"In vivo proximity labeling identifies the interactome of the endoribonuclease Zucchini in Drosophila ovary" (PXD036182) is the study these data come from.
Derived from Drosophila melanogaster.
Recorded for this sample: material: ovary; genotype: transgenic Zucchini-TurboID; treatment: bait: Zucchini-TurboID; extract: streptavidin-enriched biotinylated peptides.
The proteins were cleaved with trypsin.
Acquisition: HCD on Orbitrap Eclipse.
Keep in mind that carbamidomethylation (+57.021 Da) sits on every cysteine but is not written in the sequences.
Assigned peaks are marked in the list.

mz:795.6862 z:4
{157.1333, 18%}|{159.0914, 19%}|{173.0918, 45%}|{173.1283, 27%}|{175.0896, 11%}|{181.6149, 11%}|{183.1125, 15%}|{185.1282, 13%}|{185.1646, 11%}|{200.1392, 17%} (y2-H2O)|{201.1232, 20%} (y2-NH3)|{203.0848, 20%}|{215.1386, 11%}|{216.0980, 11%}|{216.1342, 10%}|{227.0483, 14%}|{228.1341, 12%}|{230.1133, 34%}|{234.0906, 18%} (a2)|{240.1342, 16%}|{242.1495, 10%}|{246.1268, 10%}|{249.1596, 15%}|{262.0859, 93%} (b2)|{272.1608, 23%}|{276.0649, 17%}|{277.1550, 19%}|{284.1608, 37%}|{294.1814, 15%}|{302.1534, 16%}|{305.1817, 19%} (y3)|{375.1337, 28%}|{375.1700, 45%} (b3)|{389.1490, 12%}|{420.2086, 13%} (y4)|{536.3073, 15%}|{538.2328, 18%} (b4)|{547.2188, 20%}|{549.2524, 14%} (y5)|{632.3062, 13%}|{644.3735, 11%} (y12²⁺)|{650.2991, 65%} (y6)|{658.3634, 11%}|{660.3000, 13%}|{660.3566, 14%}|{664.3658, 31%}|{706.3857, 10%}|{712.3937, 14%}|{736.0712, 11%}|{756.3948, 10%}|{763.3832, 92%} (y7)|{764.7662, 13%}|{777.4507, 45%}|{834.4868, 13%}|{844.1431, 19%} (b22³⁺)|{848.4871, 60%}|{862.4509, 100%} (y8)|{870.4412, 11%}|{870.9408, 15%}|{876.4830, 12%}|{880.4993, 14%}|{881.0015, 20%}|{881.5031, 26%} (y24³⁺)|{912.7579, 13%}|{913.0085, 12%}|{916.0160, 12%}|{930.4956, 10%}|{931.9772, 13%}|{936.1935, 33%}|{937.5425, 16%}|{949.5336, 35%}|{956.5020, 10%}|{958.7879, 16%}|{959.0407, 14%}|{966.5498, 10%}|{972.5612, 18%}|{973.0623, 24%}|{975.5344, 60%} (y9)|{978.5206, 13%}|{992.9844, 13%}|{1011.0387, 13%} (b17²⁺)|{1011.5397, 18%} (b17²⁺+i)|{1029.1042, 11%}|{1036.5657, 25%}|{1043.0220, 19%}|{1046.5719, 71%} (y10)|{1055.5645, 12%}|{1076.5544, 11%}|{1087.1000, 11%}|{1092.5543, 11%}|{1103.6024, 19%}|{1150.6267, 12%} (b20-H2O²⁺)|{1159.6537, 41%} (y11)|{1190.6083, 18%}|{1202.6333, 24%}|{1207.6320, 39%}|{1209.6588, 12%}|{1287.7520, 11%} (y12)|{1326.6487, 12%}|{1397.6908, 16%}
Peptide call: TCLYLTQKELNKSALEKLAIVLTEDSAK
Posterior probability: 90%
Elemental formula: C140H239N35O46S; Calculated mass: 3178.7159 Da; Precursor mass error: -0.1 ppm; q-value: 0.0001; Protein's organism: Drosophila melanogaster; Residues the ladder does not order: T1-C2, L5-E16, S26-K28
Apparently also in the isolation window: TAVCDIPPRGLKM[Oxidation]SATFIGNSTAIQELFK/4 at m/z 796.16, with b2 173.0918, b3 272.1608, y2 294.1814, y4 536.3073, b5 547.2188, b6 660.3000, y5 664.3658, y6 777.4507, y7 848.4871, y8 949.5336, y9 1036.5657, y11 1207.6320